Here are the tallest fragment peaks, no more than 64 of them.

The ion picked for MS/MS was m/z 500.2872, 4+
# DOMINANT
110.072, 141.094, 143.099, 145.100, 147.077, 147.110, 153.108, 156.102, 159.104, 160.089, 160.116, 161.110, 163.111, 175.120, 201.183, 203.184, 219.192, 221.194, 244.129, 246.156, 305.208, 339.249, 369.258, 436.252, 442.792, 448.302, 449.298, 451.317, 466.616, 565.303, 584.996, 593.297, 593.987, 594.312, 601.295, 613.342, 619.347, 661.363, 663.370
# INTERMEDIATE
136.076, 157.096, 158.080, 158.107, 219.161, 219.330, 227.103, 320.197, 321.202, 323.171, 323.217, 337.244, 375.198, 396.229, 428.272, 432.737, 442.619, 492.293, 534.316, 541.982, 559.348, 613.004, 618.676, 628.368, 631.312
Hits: {"(+304.21)-K(+304.21)FIERDPEEAR": "99%"}
Modified residues: an iTRAQ 8-plex tag on the N-terminus and an iTRAQ 8-plex tag on K1
Chemical formula: C74[13C]14H144N24[15N]2O26
Precursor mass error: +2.1 ppm
Intensity explained: 26%
Taxon: Penaeus vannamei
Precursor neutral mass: 1997.120 Da
Peak labels:
- y1, 175.120
- y2, 246.156
- b1^2, 369.258
- y3, 375.198
- b5^3, 428.272
- b2^2, 442.792
- b6^3, 466.616
- b8^3, 541.982
- b9^3, 584.996
- y5, 601.295
- y10^2, 631.312

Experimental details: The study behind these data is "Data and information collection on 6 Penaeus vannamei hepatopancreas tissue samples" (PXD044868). The sample originates from Penaeus vannamei. Sample details: material: hepatopancreas; treatment: white spot syndrome virus infection; time: 12 h post infection. Digestion protease: trypsin. MS/MS acquired on Q Exactive HF.